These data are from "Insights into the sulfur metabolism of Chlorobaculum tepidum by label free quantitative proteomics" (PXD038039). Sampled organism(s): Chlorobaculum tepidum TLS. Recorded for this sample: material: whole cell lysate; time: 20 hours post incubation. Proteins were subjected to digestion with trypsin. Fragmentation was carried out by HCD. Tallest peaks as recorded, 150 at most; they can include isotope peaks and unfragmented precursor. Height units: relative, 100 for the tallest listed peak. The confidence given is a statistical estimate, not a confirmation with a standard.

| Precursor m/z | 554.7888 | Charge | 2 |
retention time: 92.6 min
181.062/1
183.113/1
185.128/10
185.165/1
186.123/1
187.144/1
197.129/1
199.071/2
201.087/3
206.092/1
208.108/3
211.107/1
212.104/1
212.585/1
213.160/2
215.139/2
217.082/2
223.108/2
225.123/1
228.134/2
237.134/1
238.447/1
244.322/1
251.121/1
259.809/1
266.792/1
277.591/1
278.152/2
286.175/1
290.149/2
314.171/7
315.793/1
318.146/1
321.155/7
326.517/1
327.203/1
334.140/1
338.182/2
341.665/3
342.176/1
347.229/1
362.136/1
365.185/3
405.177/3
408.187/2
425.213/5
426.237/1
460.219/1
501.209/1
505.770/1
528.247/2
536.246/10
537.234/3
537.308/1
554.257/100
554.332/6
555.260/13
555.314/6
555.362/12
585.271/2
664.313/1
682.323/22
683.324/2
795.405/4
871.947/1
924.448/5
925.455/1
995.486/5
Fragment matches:
  278.152 y2 +MK
  365.185 y3 +S
  528.247 y4 +Y
  585.271 y5 +G
  682.323 y6 +P
  341.665 y6^2
  795.405 y7 +L
  924.448 y8 +E
  995.486 y9 +A
  185.128 b2 +IA
  314.171 b3 +E
  664.313 y6-H2O
  286.175 a3
  201.087 int AE
  318.146 int PGY
  405.177 int PGYS
  683.324 y6+i
  925.455 y8+i
Likeliest peptide: IAELPGYSMK (prob. 0.99)
Modifications: none; Chemical formula: C50H81N11O15S; Calculated monoisotopic mass: 1107.5634 Da; Precursor mass error: -0.3 ppm; Matched intensity: 26%; From protein: Probable glycine dehydrogenase (decarboxylating) subunit 1 (gcvPA, Q8KC05); Order taken from the database: M9-K10